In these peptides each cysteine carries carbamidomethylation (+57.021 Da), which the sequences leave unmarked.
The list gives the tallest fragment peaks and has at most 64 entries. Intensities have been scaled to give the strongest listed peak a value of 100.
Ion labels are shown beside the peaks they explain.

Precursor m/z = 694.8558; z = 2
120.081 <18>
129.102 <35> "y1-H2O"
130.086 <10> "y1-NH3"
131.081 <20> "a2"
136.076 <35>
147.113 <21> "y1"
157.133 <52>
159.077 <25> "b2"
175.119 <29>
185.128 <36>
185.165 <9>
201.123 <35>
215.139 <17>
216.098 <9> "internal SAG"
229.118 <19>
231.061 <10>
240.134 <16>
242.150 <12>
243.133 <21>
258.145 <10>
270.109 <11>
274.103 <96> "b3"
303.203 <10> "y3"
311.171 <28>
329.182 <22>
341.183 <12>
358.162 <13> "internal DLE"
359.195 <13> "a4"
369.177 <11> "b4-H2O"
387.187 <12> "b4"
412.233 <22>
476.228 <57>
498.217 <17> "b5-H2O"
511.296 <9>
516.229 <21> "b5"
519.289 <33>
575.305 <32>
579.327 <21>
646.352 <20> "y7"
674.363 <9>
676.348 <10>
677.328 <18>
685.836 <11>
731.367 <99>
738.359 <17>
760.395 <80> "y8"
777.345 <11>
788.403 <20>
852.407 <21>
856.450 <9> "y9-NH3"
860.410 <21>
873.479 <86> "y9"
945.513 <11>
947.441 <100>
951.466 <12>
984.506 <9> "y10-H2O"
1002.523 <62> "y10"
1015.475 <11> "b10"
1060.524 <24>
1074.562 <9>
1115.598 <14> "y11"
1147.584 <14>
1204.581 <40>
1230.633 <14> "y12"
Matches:
  SADLEINANSAGVK 99%
Mods: none; Precursor mass error: +2.0 ppm; Bond coverage: 9 of 13; Measured neutral mass: 1387.697 Da

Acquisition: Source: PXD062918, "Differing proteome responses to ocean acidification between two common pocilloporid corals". The sample material stems from Stylophora pistillata. Tissue lysed in 5% SDS buffer with grinding and sonication, reduced (DTT), alkylated (IAA), ethanol-precipitated, digested with trypsin, C18 SPE desalted; label-free LC-MS/MS on Q Exactive HF (P. damicornis) and Orbitrap Fusion Lumos. Sample details: material: whole body tissue; treatment: seawater pCO2 ~940 ppm; time: 62 days; medium: seawater at 28 C; method: Q Exactive HF, label-free. The proteins underwent trypsin digestion. Fragmentation: HCD.